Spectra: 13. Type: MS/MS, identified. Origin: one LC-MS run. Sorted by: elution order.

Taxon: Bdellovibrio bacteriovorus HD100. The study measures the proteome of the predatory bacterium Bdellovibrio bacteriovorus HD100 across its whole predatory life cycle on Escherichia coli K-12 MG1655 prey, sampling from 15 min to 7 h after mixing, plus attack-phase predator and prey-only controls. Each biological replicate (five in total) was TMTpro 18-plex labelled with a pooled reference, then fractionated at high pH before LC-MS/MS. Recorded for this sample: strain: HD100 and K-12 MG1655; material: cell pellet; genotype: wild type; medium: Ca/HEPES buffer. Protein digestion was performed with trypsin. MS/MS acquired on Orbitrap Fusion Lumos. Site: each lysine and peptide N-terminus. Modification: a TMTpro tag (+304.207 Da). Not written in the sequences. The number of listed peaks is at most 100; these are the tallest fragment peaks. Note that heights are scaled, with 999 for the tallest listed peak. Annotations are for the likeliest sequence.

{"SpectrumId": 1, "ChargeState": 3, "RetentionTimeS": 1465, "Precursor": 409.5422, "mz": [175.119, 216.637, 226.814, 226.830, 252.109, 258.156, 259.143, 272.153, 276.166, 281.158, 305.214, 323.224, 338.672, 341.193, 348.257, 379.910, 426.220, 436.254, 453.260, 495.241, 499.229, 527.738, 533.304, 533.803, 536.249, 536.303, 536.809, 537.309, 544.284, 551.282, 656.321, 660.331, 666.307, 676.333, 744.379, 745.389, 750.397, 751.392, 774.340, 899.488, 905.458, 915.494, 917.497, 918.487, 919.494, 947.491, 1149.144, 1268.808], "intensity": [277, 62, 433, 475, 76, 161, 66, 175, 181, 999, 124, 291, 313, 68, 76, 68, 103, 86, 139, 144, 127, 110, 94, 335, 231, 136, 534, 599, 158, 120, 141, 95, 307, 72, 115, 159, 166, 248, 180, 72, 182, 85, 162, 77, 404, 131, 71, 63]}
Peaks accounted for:
y4++ 281.16
y5++ 338.67
b3+ 666.31
y1+ 175.12
y2+ 276.17
y6-NH3+ 774.34
y4-H2O++ 272.15
y2-H2O+ 258.16
y4-NH3+ 544.28
intact tag 305.21
b2+ 551.28
b1+ 436.25
y5+ 676.33
y2-NH3+ 259.14
y3++ 216.64
Likeliest peptide: MDDERTR
P(correct): 0.99
Modifications: only the fixed ones
Precursor mass error: +0.2 ppm
Cleavages seen: 6 of 6
Neutral mass: 1225.605 Da

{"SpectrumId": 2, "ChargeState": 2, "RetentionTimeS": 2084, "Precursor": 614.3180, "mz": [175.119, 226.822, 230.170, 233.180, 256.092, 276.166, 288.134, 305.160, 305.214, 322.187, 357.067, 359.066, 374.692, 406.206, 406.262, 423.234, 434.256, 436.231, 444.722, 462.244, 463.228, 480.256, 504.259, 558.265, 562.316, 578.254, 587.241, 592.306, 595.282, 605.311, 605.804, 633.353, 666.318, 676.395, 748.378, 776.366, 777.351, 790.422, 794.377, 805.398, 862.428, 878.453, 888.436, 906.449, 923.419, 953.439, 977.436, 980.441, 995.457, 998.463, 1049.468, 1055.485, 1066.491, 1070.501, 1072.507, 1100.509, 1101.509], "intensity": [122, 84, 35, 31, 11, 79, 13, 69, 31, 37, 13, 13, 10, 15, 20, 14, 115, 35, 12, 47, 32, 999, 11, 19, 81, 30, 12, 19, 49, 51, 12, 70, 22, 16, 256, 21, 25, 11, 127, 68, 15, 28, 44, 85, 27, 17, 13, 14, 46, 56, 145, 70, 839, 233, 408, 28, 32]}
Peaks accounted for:
y4+ 480.26
b4+ 748.38
y7+ 794.38
y1+ 175.12
b1+ 434.26
b6+ 906.45
b2+ 562.32
b3+ 633.35
y2-NH3+ 305.16
b5+ 805.40
parent-H2O++ 605.31
y5+ 595.28
y4-H2O+ 462.24
b6-H2O+ 888.44
y2+ 322.19
y4-NH3+ 463.23
intact tag 305.21
y5-NH3+ 578.25
a6+ 878.45
y7-NH3+ 777.35
y6+ 666.32
y7-H2O+ 776.37
a1+ 406.26
y3-NH3+ 406.21
y3+ 423.23
parent-NH3++ 605.80
Likeliest peptide: EQADGTFR
P(correct): 0.99
Modifications: only the fixed ones
Precursor mass error: -0.1 ppm
Cleavages seen: 7 of 7
Neutral mass: 1226.621 Da

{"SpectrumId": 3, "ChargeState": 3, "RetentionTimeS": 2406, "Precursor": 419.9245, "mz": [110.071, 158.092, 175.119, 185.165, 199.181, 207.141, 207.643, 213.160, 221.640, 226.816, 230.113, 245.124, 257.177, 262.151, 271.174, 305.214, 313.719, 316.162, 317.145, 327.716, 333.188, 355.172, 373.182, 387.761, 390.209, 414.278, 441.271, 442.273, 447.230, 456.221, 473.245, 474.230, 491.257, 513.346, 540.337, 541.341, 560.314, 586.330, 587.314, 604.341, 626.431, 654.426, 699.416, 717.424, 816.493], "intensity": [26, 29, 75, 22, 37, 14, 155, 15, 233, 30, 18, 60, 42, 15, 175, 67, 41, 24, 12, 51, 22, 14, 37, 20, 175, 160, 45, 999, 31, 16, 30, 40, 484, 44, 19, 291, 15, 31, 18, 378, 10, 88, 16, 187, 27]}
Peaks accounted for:
b1+ 442.27
y5+ 491.26
y6+ 604.34
b2+ 541.34
b1++ 221.64
y7+ 717.42
b2++ 271.17
y4+ 390.21
a1+ 414.28
b3+ 654.43
y1+ 175.12
intact tag 305.21
y2-NH3+ 245.12
b3++ 327.72
a2+ 513.35
y5-NH3+ 474.23
y4-NH3+ 373.18
y6-H2O+ 586.33
y5-H2O+ 473.25
y1-NH3+ 158.09
y8+ 816.49
imm. H 110.07
y3-NH3+ 316.16
y3+ 333.19
VL-CO internal 185.17
TGA internal 230.11
y6-NH3+ 587.31
y7-H2O+ 699.42
VL internal 213.16
y2+ 262.15
TGAS internal 317.15
a3+ 626.43
Likeliest peptide: HVLITGASR
P(correct): 0.99
Modifications: only the fixed ones
Precursor mass error: -0.7 ppm
Cleavages seen: 8 of 8
Neutral mass: 1256.752 Da

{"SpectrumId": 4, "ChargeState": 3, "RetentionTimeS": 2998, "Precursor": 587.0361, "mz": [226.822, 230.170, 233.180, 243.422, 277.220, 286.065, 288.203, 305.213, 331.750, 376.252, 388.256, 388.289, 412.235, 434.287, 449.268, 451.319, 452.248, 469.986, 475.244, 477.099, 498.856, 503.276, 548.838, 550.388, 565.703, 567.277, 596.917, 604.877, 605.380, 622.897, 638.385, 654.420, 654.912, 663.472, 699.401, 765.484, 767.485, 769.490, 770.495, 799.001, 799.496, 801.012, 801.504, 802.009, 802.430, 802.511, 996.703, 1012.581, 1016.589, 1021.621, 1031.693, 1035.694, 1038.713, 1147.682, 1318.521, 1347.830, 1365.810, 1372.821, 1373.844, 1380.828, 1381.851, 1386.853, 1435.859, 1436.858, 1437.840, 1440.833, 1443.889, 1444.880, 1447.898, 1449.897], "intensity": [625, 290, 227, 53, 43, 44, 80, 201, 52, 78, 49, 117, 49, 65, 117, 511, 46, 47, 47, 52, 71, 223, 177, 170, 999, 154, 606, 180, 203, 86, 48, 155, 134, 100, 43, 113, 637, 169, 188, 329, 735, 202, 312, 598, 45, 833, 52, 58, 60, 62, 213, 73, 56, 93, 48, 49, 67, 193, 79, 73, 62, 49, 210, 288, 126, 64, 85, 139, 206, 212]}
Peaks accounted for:
parent-CH4SO+++ 565.70
y5++ 596.92
y1+ 451.32
b2-CH4SO+ 503.28
intact tag 305.21
b2+ 567.28
y3++ 498.86
y1-NH3+ 434.29
y3+ 996.70
b1+ 452.25
b4-CH4SO+ 699.40
Likeliest peptide: M(+15.99)DPVIKK
P(correct): 0.90
Modifications: oxidation on M1
Precursor mass error: -1.7 ppm
Cleavages seen: 4 of 6
Neutral mass: 1758.086 Da

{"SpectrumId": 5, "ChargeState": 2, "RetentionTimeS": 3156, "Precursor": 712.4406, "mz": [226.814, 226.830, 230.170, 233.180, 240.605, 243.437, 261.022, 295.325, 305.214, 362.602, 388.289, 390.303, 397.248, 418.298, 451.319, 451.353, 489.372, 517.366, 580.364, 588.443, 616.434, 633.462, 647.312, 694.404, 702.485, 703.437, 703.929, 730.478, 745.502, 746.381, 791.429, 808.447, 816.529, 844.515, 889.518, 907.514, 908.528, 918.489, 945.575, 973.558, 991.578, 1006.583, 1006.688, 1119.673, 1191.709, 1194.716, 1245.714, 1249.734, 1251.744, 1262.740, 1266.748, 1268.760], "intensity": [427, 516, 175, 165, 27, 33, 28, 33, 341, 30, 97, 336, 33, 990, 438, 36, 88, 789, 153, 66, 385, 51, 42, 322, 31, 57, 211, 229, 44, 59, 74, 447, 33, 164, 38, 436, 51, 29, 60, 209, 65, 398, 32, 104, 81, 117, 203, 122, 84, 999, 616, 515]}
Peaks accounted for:
b1+ 418.30
b2+ 517.37
y4+ 808.45
y1+ 451.32
y5+ 907.51
y6+ 1006.58
b3+ 616.43
intact tag 305.21
a1+ 390.30
y3+ 694.40
b4+ 730.48
parent-NH3++ 703.93
b6+ 973.56
b5+ 844.52
y2+ 580.36
a2+ 489.37
a3+ 588.44
parent-H2O++ 703.44
a5+ 816.53
a4+ 702.49
Likeliest peptide: LVVNNEK
P(correct): 0.99
Modifications: only the fixed ones
Precursor mass error: -1.8 ppm
Cleavages seen: 6 of 6
Neutral mass: 1422.867 Da

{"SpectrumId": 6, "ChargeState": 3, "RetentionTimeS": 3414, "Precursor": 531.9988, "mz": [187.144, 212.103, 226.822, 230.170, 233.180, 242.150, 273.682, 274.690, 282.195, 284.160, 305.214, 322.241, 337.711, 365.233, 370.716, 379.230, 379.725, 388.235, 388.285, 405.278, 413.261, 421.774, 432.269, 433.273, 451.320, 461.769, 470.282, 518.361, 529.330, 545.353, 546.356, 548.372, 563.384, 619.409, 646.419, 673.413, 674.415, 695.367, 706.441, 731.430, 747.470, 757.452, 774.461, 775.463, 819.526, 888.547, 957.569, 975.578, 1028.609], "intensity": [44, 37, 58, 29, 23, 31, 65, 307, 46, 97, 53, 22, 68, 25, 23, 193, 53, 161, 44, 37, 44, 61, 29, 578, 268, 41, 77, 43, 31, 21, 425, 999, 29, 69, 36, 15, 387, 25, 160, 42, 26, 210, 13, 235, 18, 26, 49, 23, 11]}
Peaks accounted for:
y2+ 548.37
b1+ 433.27
b2+ 546.36
b3+ 674.42
y2++ 274.69
y1+ 451.32
b4+ 775.46
b4-H2O+ 757.45
y4+ 706.44
y3+ 619.41
intact tag 305.21
b6-H2O+ 957.57
a2+ 518.36
a1+ 405.28
a3+ 646.42
LQ internal 242.15
b2-NH3+ 529.33
a4+ 747.47
b5+ 888.55
b6+ 975.58
y5+ 819.53
b7-H2O+ 1028.61
Likeliest peptide: QLQTLSAPK
P(correct): 0.99
Modifications: only the fixed ones
Precursor mass error: -0.1 ppm
Cleavages seen: 8 of 8
Neutral mass: 1592.975 Da

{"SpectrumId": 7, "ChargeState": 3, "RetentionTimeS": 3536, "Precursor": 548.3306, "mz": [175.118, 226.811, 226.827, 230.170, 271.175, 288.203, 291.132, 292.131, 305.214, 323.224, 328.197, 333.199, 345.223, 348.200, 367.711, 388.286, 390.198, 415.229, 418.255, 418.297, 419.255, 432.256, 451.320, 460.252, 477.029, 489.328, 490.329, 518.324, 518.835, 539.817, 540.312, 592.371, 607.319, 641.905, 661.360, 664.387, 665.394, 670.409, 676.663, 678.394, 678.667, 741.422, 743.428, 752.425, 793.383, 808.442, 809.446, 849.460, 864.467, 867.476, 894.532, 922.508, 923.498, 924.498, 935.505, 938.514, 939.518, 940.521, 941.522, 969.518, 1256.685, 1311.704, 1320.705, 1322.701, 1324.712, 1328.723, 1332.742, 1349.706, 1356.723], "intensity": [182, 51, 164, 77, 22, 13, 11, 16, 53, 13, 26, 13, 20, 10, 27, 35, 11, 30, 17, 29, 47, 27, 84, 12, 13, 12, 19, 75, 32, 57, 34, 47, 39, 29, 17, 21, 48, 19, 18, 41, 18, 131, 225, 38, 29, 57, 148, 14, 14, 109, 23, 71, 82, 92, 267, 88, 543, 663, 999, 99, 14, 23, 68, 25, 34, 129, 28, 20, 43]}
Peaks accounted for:
y1+ 175.12
intact tag 305.21
b5++ 592.37
y5+ 607.32
b4++ 518.84
b6++ 641.91
y7+ 793.38
b7++ 670.41
y4+ 460.25
Likeliest peptide: KLGEFVGER
P(correct): 0.90
Modifications: only the fixed ones
Precursor mass error: +0.0 ppm
Cleavages seen: 6 of 8
Neutral mass: 1641.970 Da

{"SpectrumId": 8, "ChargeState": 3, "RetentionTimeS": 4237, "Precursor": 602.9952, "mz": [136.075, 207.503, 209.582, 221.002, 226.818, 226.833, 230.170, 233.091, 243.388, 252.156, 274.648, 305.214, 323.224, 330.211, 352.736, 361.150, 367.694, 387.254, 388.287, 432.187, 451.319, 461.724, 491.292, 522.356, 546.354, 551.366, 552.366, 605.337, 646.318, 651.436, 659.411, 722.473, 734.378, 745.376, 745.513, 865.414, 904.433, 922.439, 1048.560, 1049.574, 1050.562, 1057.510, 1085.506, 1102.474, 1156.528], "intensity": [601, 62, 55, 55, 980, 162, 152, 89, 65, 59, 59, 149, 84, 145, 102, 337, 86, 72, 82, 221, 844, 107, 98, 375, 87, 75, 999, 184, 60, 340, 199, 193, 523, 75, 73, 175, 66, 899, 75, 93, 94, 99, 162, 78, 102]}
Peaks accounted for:
y2+ 552.37
b5+ 922.44
y1+ 451.32
imm. Y 136.08
b3+ 734.38
y3+ 651.44
y4+ 722.47
b2+ 605.34
b4+ 865.41
b6+ 1085.51
intact tag 305.21
y4-H2O++ 352.74
b7+ 1156.53
a6+ 1057.51
b1+ 491.29
b5-H2O+ 904.43
Likeliest peptide: WNEMGYAVTK
P(correct): 0.99
Modifications: only the fixed ones
Precursor mass error: +0.4 ppm
Cleavages seen: 9 of 9
Neutral mass: 1805.964 Da

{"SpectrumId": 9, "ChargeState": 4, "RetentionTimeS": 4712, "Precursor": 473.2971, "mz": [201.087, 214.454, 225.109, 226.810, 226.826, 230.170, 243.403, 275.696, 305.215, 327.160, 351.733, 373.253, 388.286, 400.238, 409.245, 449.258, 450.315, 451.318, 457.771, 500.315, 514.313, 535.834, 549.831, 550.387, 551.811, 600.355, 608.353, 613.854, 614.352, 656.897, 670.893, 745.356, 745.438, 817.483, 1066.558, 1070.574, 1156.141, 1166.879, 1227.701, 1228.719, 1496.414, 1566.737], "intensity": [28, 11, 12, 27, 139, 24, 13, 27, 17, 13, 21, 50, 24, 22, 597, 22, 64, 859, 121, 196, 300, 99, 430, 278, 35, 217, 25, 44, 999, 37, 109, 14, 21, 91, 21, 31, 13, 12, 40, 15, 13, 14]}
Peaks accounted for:
b8++ 614.35
y1+ 451.32
b4++ 409.25
b7++ 549.83
b6++ 514.31
y2+ 550.39
b5++ 457.77
b9++ 670.89
b4+ 817.48
b8+ 1227.70
AE internal 201.09
y2++ 275.70
b4-H2O++ 400.24
b5-NH3++ 449.26
b3++ 351.73
intact tag 305.22
Likeliest peptide: RLQDPLAELVK
P(correct): 0.99
Modifications: only the fixed ones
Precursor mass error: -0.1 ppm
Cleavages seen: 8 of 10
Neutral mass: 1889.159 Da

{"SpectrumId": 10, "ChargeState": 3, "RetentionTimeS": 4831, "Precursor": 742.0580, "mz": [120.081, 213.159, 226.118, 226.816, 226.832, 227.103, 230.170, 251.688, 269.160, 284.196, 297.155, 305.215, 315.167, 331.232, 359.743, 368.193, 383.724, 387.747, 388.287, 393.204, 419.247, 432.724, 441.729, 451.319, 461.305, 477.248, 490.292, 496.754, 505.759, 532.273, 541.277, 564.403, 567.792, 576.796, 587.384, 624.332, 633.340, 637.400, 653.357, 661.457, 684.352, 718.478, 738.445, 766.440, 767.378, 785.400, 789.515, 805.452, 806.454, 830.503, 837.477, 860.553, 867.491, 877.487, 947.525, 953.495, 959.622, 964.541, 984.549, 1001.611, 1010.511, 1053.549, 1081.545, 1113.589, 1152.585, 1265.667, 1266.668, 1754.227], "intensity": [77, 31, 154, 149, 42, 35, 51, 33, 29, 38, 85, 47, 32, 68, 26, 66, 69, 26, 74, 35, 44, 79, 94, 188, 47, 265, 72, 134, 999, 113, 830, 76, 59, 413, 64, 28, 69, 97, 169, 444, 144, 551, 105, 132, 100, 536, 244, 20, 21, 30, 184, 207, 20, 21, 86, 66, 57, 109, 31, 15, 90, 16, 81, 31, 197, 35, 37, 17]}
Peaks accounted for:
y1+ 451.32
b5+ 837.48
b3+ 653.36
b4+ 766.44
y5+ 964.54
y3+ 738.45
y2+ 637.40
imm. F 120.08
b2+ 490.29
intact tag 305.22
b7+ 1113.59
b6+ 984.55
y4+ 867.49
Likeliest peptide: NAYIAFEM(+15.99)PETWK
P(correct): 0.99
Modifications: oxidation on M8
Precursor mass error: -0.4 ppm
Cleavages seen: 11 of 12
Neutral mass: 2223.152 Da
Further peaks fit a co-eluting peptide: YTDTPAGAALVAAGPKL, charge 3, m/z 742.10; its peaks: y2+ 564.40, y3+ 661.46, b3+ 684.35, y4+ 718.48, b4+ 785.40, y5+ 789.52, y6+ 860.55, b6+ 953.50, y7+ 959.62, b7+ 1010.51, b8+ 1081.55, b9+ 1152.59, b10+ 1265.67

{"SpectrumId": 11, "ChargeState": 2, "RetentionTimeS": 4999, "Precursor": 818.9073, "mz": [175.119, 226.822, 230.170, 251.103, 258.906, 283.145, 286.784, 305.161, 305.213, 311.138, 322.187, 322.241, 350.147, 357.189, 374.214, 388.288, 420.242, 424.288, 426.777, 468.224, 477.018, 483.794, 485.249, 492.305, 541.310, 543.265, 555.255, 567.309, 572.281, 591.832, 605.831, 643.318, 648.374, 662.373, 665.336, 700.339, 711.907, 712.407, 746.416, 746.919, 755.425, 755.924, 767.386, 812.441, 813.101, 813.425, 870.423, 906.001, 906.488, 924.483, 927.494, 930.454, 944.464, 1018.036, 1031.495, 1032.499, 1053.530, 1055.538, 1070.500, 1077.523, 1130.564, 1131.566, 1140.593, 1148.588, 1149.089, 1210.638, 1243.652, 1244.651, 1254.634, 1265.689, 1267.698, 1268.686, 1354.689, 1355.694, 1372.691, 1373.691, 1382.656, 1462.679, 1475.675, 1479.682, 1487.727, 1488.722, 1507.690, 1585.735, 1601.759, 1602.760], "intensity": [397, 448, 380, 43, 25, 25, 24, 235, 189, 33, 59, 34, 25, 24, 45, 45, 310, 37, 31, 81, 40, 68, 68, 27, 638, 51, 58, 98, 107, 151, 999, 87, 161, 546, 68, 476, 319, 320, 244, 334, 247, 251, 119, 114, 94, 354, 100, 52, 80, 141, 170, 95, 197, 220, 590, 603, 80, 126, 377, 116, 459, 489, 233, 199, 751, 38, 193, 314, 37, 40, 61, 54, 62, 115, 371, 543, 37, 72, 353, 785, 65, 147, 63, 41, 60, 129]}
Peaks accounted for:
y1+ 175.12
y9+ 1070.50
intact tag 305.21
b4+ 767.39
b6+ 1077.52
y7+ 870.42
b2+ 567.31
b5+ 930.45
b10+ 1462.68
y5-NH3+ 543.27
y4+ 374.21
a1+ 424.29
y4-NH3+ 357.19
Likeliest peptide: FDAEYFWAGAR
P(correct): 0.90
Modifications: only the fixed ones
Precursor mass error: -0.4 ppm
Cleavages seen: 6 of 10
Neutral mass: 1635.800 Da
Further peaks fit a co-eluting peptide: DKNDEIVSMLGASYFR, charge 3, m/z 818.44; its peaks: y2+ 322.19, y3+ 485.25, y4+ 572.28, y5+ 643.32, y6+ 700.34, y7+ 813.43, y8+ 944.46, y9+ 1031.50, y10+ 1130.56, y11+ 1243.65, y12+ 1372.69, y14+ 1601.76

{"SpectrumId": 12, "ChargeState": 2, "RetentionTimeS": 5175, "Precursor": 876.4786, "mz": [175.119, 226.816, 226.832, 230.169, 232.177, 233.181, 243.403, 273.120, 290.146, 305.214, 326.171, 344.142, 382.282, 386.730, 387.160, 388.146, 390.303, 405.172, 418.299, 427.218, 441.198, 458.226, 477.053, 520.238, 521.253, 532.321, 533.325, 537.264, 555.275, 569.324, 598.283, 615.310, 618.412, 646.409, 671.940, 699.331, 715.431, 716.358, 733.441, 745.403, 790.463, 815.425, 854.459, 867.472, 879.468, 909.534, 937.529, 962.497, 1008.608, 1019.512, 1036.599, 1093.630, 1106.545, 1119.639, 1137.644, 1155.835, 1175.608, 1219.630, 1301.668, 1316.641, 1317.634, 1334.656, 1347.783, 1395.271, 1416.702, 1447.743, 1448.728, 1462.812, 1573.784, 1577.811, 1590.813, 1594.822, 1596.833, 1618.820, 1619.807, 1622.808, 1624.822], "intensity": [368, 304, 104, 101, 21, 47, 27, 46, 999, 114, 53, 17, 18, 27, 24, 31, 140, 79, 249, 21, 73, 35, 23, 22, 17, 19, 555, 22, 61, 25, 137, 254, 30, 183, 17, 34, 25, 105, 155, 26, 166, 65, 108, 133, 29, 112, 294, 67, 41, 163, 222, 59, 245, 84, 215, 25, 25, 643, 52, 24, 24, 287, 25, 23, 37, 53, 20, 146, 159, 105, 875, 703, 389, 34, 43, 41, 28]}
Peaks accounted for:
y2+ 290.15
y11+ 1219.63
b2+ 533.33
y1+ 175.12
b6+ 937.53
y12+ 1334.66
y5+ 615.31
b1+ 418.30
y10+ 1106.55
b7+ 1036.60
b8+ 1137.64
b3+ 646.41
b5+ 790.46
y9+ 1019.51
b4+ 733.44
b11+ 1462.81
a1+ 390.30
y5-NH3+ 598.28
parent-H2O++ 867.47
intact tag 305.21
a6+ 909.53
y6+ 716.36
b8-H2O+ 1119.64
y3+ 405.17
PLDD internal 441.20
y8+ 962.50
y7+ 815.43
PLD internal 326.17
y2-NH3+ 273.12
a7+ 1008.61
y6-NH3+ 699.33
y3-NH3+ 388.15
a3+ 618.41
b10+ 1347.78
b4-H2O+ 715.43
y12-NH3+ 1317.63
y3-H2O+ 387.16
y12-H2O+ 1316.64
TPLD internal 427.22
LDD internal 344.14
Likeliest peptide: LDLSGFVTPLDDR
P(correct): 0.99
Modifications: only the fixed ones
Precursor mass error: +0.0 ppm
Cleavages seen: 11 of 12
Neutral mass: 1750.943 Da

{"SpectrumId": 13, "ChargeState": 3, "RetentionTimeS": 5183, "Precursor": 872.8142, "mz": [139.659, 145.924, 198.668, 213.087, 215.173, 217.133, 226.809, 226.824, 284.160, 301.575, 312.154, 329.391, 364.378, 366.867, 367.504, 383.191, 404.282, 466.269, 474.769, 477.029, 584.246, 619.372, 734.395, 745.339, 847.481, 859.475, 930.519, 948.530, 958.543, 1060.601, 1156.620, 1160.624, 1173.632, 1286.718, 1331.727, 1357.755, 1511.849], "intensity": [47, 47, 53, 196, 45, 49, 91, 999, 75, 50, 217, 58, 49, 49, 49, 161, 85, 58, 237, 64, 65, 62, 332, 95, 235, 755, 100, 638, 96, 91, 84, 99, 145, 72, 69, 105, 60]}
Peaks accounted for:
y8+ 859.48
b7+ 948.53
b5+ 734.40
b6+ 847.48
PDV internal 312.15
PD internal 213.09
PDVA internal 383.19
y11+ 1173.63
y13+ 1357.76
b7-H2O+ 930.52
y9+ 958.54
b1+ 404.28
y12+ 1286.72
b4+ 619.37
Likeliest peptide: VGGTDLTPDVAINTVPFAINAAR
P(correct): 0.99
Modifications: only the fixed ones
Precursor mass error: -1.4 ppm
Cleavages seen: 10 of 22
Neutral mass: 2615.421 Da